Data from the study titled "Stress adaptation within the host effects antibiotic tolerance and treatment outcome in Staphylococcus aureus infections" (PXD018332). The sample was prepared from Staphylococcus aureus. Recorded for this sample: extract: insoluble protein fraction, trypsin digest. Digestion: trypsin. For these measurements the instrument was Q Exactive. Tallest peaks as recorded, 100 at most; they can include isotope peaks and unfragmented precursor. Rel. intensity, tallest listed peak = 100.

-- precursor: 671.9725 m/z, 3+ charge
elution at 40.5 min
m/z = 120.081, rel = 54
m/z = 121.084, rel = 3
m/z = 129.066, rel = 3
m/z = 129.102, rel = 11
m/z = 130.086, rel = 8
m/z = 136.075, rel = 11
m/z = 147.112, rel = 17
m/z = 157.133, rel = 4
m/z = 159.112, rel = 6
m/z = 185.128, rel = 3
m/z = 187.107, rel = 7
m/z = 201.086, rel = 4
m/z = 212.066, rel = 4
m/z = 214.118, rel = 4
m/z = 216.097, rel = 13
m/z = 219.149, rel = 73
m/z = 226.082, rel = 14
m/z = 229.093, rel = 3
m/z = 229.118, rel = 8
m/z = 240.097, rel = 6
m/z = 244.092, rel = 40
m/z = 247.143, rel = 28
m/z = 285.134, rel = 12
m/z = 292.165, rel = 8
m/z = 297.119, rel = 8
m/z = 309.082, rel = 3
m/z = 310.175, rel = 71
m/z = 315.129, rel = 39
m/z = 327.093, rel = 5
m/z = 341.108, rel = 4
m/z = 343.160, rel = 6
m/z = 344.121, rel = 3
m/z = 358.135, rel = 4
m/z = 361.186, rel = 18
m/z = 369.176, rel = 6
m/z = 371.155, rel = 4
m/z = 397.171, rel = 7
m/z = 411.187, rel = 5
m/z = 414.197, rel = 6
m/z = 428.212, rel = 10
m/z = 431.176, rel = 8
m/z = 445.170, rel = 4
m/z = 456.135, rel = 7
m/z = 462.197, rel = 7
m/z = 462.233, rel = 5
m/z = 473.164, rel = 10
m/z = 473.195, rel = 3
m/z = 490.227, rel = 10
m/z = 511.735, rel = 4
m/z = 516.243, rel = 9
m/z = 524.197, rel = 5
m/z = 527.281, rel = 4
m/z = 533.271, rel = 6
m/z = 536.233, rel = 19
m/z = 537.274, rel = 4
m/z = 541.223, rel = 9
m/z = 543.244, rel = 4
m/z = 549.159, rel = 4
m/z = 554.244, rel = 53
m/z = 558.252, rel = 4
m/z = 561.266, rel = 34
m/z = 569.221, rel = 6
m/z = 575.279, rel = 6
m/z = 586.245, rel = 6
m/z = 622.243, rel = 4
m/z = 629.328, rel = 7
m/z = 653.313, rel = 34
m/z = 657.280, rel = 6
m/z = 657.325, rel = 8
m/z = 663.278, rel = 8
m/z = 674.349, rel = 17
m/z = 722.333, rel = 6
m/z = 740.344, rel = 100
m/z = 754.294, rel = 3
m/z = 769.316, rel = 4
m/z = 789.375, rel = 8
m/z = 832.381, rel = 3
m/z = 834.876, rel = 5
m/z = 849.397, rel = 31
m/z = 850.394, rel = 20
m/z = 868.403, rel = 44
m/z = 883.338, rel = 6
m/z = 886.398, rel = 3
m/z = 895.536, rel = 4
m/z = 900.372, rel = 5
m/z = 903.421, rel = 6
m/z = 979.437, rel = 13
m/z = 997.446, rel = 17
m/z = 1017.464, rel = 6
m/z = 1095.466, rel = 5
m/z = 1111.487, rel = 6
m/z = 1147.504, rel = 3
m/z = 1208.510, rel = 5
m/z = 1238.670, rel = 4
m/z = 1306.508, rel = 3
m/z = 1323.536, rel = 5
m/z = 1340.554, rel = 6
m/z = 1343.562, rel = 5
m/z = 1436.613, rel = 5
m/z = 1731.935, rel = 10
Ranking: {"FVNEALDNNEQSVEDYK": "secure, 99%"}
PTMs: none; Monoisotopic mass: 2012.8963 Da; Mass error: -0.3 ppm; Matched intensity: 77%; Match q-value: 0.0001
Peak labels:
* 120.081 = imm. F
* 121.084 = imm. F 13C
* 129.102 = y1-H2O
* 130.086 = y1-NH3
* 136.075 = imm. Y
* 147.112 = y1
* 157.133 = internal AL-CO
* 159.112 = internal SV-CO
* 185.128 = internal AL
* 187.107 = internal SV
* 201.086 = internal EA
* 214.118 = internal VN
* 216.097 = internal QS
* 219.149 = a2
* 226.082 = internal NE-H2O
* 229.093 = internal NN
* 229.118 = internal LD
* 244.092 = internal NE
* 247.143 = b2
* 292.165 = y2-H2O
* 297.119 = internal NEA-H2O
* 310.175 = y2
* 315.129 = internal NEA
* 343.160 = internal VNE
* 344.121 = internal DNN
* 358.135 = internal NNE
* 361.186 = b3
* 414.197 = internal VNEA
* 428.212 = internal NEAL
* 431.176 = internal SVED
* 462.233 = a4
* 473.164 = internal DNNE
* 490.227 = b4
* 533.271 = a5
* 536.233 = y4-H2O
* 554.244 = y4
* 561.266 = b5
* 653.313 = y5
* 657.325 = b6-NH3
* 674.349 = b6
* 722.333 = y6-H2O
* 740.344 = y6
* 789.375 = b7
* 868.403 = y7
* 886.398 = b8-NH3
* 903.421 = b8
* 979.437 = y8-H2O
* 997.446 = y8
* 1017.464 = b9
* 1111.487 = y9
* 1208.510 = y10-NH3
* 1323.536 = y11-NH3
* 1340.554 = y11
* 1436.613 = y12-NH3